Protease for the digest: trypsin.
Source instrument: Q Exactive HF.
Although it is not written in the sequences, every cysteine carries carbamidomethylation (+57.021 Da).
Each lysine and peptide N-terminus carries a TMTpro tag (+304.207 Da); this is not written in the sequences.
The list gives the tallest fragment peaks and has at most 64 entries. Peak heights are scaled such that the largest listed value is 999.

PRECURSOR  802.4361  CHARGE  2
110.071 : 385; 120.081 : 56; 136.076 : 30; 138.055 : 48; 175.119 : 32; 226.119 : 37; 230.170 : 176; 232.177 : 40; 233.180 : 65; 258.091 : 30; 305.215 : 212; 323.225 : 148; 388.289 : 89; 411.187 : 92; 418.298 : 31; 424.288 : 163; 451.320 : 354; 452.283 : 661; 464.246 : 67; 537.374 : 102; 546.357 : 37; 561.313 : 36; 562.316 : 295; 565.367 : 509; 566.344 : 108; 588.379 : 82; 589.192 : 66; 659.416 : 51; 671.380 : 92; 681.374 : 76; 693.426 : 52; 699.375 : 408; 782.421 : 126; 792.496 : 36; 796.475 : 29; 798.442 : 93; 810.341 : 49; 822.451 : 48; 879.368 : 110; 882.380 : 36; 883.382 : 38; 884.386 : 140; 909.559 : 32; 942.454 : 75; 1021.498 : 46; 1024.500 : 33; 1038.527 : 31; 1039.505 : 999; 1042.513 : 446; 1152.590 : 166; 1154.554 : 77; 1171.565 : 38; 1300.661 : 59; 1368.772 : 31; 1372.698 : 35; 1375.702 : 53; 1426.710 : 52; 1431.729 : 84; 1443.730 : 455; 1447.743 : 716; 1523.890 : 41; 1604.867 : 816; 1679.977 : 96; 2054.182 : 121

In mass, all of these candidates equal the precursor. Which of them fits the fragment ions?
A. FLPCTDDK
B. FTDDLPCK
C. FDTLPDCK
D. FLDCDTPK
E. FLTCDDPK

A, that is, FLPCTDDK. Number of matched b and y ions: 11 for A, 3 for B, 3 for C, 5 for D and 5 for E.

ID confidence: 0.99
Explained peaks:
y6: 1039.51
b1: 452.28
b2: 565.37
y1: 451.32
cleaved tag: 305.22
y7: 1152.59
a1: 424.29
y4: 782.42
y2: 566.34
a2: 537.37
y3: 681.37
y5: 942.45
PCTDD internal: 589.19
imm. F: 120.08
b4: 822.45
y6-H2O: 1021.50
b6: 1038.53